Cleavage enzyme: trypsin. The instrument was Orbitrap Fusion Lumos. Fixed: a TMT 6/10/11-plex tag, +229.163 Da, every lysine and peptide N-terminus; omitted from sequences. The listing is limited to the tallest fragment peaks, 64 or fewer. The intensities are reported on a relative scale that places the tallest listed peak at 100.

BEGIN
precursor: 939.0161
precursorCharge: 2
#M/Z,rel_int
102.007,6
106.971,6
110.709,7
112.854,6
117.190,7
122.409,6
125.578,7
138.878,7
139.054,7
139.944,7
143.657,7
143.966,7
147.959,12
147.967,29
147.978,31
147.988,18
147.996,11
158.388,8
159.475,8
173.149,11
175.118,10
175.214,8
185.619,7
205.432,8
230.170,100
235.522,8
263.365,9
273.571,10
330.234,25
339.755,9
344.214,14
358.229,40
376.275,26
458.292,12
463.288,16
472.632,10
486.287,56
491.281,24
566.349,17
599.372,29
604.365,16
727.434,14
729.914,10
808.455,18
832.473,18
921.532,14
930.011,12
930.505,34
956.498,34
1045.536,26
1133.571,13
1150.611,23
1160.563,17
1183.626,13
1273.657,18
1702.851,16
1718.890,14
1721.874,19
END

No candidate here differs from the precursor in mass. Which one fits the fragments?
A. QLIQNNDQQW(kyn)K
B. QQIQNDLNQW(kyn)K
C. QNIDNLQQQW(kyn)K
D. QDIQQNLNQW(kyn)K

Candidate B, QQIQNDLNQW(kyn)K.

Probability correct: 90%
Fragment assignments: y1 376.275; y2 566.349; y4 808.455; y5 921.532; y7 1150.611; b1 358.229; b2 486.287; b3 599.372; b4 727.434; b6 956.498; b8 1183.626; y7-NH3 1133.571; a1 330.234; a2 458.292; parent-H2O²⁺ 930.011; parent-NH3²⁺ 930.505; whole tag 230.170